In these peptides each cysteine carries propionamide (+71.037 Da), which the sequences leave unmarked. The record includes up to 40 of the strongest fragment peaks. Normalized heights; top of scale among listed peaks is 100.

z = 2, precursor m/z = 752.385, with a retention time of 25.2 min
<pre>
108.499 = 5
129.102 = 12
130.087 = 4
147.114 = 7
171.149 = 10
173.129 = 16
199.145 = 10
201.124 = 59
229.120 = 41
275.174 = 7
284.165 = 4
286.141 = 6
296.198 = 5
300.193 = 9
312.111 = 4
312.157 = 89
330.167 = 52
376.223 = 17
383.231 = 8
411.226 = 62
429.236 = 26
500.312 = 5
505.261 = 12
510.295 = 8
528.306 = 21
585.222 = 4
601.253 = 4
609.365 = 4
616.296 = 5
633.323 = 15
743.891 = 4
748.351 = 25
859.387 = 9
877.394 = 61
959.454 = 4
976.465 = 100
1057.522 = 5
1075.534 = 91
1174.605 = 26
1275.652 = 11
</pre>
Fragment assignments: 147.114 y1, 275.174 y2, 376.223 y3, 505.261 y4, 633.323 y5, 748.351 y6, 877.394 y7, 976.465 y8, 1075.534 y9, 1174.605 y10, 1275.652 y11, 229.120 b2, 330.167 b3, 429.236 b4, 528.306 b5, 129.102 y1-H2O, 130.087 y1-NH3, 616.296 y5-NH3, 859.387 y7-H2O, 1057.522 y9-H2O, 312.157 b3-H2O, 411.226 b4-H2O, 510.295 b5-H2O, 609.365 b6-H2O, 201.124 a2, 500.312 a5, 171.149 int. VV-CO, 199.145 int. VV, 300.193 int. TVV
Rank 1: DLTVVVEDQETQK, confident
Modifications: none | Chemical formula: C63H106N16O26 | Matched intensity: 93% | Bonds covered: 11 of 12 | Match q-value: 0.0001 | Protein match: Quinone-modifying oxidoreductase subunit QmoA (SAMN02745219_03059, A0A1M6L541) | Location: 325-337 | Observed mass: 1502.755 Da

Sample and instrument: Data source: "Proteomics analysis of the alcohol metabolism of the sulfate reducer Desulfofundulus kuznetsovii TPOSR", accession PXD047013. Source organism: Desulfofundulus sp. TPOSR. Recorded for this sample: strain: TPOSR (DSM 110707); genome: GCF_011393055.1; material: cells; treatment: lactate (20 mM) as electron donor; time: mid-exponential phase. The peptides result from digestion with trypsin. Spectra from Orbitrap Exploris 480, fragmentation method HCD.